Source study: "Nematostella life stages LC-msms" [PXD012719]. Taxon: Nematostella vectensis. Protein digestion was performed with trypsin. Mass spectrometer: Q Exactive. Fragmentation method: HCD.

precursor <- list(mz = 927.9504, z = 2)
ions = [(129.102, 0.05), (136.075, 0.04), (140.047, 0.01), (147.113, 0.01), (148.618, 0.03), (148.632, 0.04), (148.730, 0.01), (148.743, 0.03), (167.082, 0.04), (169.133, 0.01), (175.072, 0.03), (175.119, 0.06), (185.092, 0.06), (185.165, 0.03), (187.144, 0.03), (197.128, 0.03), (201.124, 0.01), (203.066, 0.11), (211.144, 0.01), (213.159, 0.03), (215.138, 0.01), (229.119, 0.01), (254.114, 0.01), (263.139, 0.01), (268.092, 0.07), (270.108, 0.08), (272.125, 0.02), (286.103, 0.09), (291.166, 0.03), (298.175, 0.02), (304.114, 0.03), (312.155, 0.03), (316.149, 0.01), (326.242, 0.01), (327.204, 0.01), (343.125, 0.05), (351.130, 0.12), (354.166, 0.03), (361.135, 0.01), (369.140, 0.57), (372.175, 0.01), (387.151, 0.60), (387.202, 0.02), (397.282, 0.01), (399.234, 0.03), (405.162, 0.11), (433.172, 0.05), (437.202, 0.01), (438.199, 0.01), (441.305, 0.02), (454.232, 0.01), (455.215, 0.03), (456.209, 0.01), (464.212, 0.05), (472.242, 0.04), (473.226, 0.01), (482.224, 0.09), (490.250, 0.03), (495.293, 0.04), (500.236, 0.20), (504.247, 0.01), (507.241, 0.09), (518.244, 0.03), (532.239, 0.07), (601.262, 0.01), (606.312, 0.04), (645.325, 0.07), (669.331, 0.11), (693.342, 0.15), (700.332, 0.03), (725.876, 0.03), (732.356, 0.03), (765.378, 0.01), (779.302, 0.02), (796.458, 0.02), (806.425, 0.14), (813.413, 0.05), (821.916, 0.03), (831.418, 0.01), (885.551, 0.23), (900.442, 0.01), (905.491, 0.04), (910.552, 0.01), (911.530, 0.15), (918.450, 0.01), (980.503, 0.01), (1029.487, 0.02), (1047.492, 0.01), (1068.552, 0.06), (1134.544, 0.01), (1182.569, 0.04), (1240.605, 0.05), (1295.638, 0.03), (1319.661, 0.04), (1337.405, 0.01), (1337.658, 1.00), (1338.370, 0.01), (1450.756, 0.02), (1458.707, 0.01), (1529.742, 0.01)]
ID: DSTTIPGDYVLSVSESGK [very strong]
Modified residues: none
Monoisotopic mass: 1853.8895 Da
Error: -1.7 ppm
Intensity explained: 60%
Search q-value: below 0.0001
Source protein: Crk-like protein (NEMVEDRAFT_v1g233027, A7SCW1)
Position in protein: 35-52
Peak assignments: 129.102: y1-H2O | 136.075: immonium Y | 147.113: y1 | 175.072: a2 | 185.165: VL-CO internal | 187.144: TI-CO internal | 197.128: TI-H2O internal | 201.124: LS internal | 203.066: b2 | 211.144: IP internal | 213.159: VL internal | 215.138: TI internal | 263.139: YV internal | 270.108: PGD internal | 286.103: b3-H2O | 291.166: y3 | 304.114: b3 | 316.149: VSE internal | 361.135: SESG internal | 387.151: b4-H2O | 405.162: b4 | 433.172: PGDY internal | 490.250: a5 | 500.236: b5-H2O | 507.241: y5 | 518.244: b5 | 532.239: PGDYV internal | 606.312: y6 | 645.325: PGDYVL internal | 669.331: y13++ | 693.342: y7 | 725.876: y14++ | 806.425: y8 | 905.491: y9 | 1068.552: y10 | 1240.605: y12 | 1319.661: y13-H2O | 1337.658: y13 | 1450.756: y14